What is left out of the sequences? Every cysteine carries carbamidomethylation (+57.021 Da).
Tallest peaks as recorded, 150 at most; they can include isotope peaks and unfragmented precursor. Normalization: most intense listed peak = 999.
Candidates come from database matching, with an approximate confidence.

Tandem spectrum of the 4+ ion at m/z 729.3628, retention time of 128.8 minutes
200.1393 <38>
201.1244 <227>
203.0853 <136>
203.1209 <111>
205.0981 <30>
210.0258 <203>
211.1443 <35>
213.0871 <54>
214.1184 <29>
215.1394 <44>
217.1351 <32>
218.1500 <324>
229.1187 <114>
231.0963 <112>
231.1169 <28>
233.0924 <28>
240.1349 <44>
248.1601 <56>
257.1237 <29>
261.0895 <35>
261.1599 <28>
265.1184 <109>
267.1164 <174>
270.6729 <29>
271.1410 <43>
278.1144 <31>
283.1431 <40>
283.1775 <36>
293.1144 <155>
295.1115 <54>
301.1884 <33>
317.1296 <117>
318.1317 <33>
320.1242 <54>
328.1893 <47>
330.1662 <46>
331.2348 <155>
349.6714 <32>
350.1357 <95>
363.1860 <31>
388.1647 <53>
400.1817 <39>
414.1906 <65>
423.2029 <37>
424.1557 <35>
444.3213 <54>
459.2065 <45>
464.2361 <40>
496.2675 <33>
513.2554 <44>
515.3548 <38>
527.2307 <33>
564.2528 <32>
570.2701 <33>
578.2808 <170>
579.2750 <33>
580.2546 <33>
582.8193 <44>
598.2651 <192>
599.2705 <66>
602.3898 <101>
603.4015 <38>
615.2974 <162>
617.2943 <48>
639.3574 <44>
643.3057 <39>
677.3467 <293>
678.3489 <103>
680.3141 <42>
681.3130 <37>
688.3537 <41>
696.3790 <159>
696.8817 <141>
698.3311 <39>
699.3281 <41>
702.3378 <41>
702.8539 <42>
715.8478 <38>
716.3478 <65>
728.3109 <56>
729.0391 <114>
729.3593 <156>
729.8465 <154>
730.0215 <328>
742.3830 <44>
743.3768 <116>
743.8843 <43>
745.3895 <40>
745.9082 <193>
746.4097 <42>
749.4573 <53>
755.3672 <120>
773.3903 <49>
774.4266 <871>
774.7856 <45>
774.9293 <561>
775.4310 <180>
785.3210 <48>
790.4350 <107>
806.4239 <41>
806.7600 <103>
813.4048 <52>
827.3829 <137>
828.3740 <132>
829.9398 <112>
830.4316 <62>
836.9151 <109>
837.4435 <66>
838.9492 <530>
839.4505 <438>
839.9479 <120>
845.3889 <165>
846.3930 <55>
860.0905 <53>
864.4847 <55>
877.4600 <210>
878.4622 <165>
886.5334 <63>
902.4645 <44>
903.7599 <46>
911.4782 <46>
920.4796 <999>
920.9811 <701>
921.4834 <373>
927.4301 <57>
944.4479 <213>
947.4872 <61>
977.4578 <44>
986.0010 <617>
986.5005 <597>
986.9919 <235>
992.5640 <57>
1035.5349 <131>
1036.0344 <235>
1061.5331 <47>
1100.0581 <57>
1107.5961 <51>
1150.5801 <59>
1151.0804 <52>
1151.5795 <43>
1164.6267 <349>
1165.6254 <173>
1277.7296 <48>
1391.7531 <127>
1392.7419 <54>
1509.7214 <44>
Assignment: AMNAAGVTEVMYEGVNIGDKDFSALIAK - 99%
Monoisotopic mass: 2913.4252 Da | Intensity explained: 69% | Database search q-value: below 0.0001 | Neutral mass: 2913.422 Da | Order not shown by the fragments: A1-M2, G6-V7, D19-K20, A27-K28
Fragment annotation: y2-H2O 200.1393; y2-NH3 201.1244; b2 203.0853; int. VM-CO 203.1209; int. TE-H2O 213.0871; int. VN 214.1184; y2 218.1500; int. EV 229.1187; int. TE 231.0963; int. VM 231.1169; int. NAA 257.1237; int. YE-CO 265.1184; int. MY-CO 267.1164; int. GVN 271.1410; int. YE 293.1144; int. MY 295.1115; b3 317.1296; b3 M+1 318.1317; int. VTE 330.1662; y3 331.2348; int. YEG 350.1357; b4 388.1647; int. EGVN 400.1817; int. MYE 424.1557; y4 444.3213; b5 459.2065; y5 515.3548; y11 2+ 582.8193; b7-NH3 598.2651; b7-NH3 M+1 599.2705; y6 602.3898; b7 615.2974; y12 2+ 639.3574; y13 2+ 696.3790; y13 2+ M+1 696.8817; b8-H2O 698.3311; b8 716.3478; y14 2+ 745.9082; y14 2+ M+1 746.4097; y7 749.4573; y15 2+ 774.4266; y15 2+ M+1 774.9293; y15 2+ M+2 775.4310; b9-H2O 827.3829; y16-H2O 2+ 829.9398; y16 2+ 838.9492; y16 2+ M+1 839.4505; y16 2+ M+2 839.9479; b9 845.3889; b9 M+1 846.3930; y8 864.4847; y17-H2O 2+ 911.4782; y17 2+ 920.4796; y17 2+ M+1 920.9811; y17 2+ M+2 921.4834; b10-NH3 927.4301; b10 944.4479; y18 2+ 986.0010; y18 2+ M+1 986.5005; y19 2+ 1035.5349; y19 2+ M+1 1036.0344; y20 2+ 1100.0581; y10 1107.5961; y21 2+ 1150.5801; y21 2+ M+1 1151.0804; y21 2+ M+2 1151.5795; y11 1164.6267; y11 M+1 1165.6254; y12 1277.7296; y13 1391.7531

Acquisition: Digestion was done with trypsin. Data were collected on Q Exactive.